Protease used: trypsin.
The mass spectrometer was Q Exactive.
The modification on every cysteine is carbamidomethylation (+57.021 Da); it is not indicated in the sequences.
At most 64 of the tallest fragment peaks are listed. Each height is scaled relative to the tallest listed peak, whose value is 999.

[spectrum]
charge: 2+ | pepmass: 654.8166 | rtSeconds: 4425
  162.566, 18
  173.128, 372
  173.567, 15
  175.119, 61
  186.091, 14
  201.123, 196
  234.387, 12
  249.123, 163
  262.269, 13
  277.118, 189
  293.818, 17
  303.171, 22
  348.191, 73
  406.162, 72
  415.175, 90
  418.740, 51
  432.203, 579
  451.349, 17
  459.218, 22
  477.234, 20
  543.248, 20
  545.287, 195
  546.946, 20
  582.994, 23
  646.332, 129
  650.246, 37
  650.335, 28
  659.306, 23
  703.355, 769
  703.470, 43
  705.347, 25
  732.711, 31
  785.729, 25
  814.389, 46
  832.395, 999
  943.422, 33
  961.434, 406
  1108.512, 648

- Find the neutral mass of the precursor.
  Taking the proton mass 1.00728 off the m/z and then multiplying by 2 gives 1307.619 Da.

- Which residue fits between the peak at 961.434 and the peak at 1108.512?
  The gap amounts to 147.078; the matching residue is phenylalanine (F) at residue mass 147.068.

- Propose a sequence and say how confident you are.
  SIFEEGTLPCR (confidence 99%)

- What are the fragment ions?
  173.128 = a2; 175.119 = y1; 201.123 = b2; 249.123 = internal-FE-CO; 277.118 = internal-FE; 348.191 = b3; 406.162 = internal-FEE; 415.175 = y3-NH3; 432.203 = y3; 459.218 = b4-H2O; 477.234 = b4; 545.287 = y4; 646.332 = y5; 703.355 = y6; 814.389 = y7-H2O; 832.395 = y7; 943.422 = y8-H2O; 961.434 = y8; 1108.512 = y9

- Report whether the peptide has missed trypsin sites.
  None.

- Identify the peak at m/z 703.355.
  The signal at m/z 703.355 is annotated y6: the last 6 residues (GTLPCR), charge 1+.

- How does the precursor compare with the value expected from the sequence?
  The mass error is +0.5 ppm, as the calculated m/z is 654.8163.